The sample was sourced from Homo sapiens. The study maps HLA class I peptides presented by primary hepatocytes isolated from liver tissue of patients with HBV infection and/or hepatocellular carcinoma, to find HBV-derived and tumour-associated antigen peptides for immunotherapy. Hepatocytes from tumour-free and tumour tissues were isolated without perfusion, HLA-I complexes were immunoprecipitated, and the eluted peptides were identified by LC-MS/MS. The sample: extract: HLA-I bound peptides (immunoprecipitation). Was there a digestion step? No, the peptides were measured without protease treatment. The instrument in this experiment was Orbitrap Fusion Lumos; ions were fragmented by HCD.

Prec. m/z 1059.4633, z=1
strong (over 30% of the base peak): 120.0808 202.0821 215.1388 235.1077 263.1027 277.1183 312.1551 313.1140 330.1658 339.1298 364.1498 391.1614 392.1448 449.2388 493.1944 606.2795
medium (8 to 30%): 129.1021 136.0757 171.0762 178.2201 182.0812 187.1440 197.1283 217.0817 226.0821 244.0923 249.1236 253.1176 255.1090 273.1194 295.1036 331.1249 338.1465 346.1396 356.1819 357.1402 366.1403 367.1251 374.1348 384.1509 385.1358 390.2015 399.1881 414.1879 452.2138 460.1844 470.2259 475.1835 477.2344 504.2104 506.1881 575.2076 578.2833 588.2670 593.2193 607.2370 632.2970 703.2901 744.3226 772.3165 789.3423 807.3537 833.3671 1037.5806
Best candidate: LTDFENSAY (high)
Mods: none | Elemental formula: C47H66N10O18 | Precursor mass error: +0.3 ppm | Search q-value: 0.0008 | Measured neutral mass: 1058.456 Da
Fragment annotation: 120.0808 [immonium F], 136.0757 [immonium Y], 182.0812 [y1], 187.1440 [a2], 215.1388 [b2], 235.1077 [y2-H2O], 253.1176 [y2], 255.1090 [internal NSA-H2O], 273.1194 [internal NSA], 313.1140 [internal ENS-H2O], 330.1658 [b3], 331.1249 [internal ENS], 346.1396 [internal TDF-H2O], 364.1498 [internal TDF], 374.1348 [internal DFE-H2O], 391.1614 [internal FEN], 392.1448 [internal DFE], 449.2388 [a4], 477.2344 [b4], 493.1944 [internal TDFE], 506.1881 [internal DFEN], 578.2833 [a5], 588.2670 [b5-H2O], 606.2795 [b5], 703.2901 [b6-NH3], 789.3423 [b7-H2O], 807.3537 [b7]